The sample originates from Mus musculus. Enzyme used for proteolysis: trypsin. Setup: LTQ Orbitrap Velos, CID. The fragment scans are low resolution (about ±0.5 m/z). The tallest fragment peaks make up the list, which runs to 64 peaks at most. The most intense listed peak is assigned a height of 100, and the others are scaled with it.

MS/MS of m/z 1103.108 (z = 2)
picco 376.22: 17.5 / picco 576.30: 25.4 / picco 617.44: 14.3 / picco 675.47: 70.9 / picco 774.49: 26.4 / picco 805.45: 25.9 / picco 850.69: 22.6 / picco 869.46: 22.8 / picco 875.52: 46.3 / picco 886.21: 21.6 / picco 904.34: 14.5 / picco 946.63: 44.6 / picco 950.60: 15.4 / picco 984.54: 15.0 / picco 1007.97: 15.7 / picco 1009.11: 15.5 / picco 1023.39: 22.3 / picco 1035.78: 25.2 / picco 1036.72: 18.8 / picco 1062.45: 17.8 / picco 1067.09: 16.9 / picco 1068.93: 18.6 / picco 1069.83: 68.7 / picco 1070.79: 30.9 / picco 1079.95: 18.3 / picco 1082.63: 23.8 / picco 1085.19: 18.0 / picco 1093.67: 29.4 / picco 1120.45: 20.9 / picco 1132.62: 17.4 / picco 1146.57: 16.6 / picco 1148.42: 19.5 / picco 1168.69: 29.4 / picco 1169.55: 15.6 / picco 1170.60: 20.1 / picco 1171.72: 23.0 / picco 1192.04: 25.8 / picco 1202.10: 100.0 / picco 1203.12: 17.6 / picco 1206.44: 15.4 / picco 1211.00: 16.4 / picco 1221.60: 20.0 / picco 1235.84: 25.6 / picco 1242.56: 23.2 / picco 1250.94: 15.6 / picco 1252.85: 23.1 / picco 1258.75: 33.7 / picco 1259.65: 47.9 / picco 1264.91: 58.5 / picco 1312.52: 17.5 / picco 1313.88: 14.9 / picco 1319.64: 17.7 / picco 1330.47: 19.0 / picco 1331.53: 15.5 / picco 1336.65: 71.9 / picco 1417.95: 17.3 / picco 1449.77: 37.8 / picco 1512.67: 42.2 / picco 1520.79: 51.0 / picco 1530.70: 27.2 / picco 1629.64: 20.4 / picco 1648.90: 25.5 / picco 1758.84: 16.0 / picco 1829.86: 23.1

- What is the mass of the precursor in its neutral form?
  2204.201 Da, found by subtracting 1.00728 from the m/z and multiplying the difference by 2.

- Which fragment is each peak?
  376.22 = y1, 576.30 = y3, 675.47 = y4, 774.49 = y5, 875.52 = y6, 946.63 = y7, 1093.67 = y8, 1221.60 = y9, 1336.65 = y10, 1449.77 = y11, 1520.79 = y12, 1648.90 = y13, 869.46 = b9, 984.54 = b10, 1259.65 = b12, 1530.70 = b15, 1758.84 = b17, 1829.86 = b18, 1242.56 = b12-NH3, 1512.67 = b15-H2O

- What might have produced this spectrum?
  1) SGELAVQALDQFATVVEAK[TMT6plex], 99%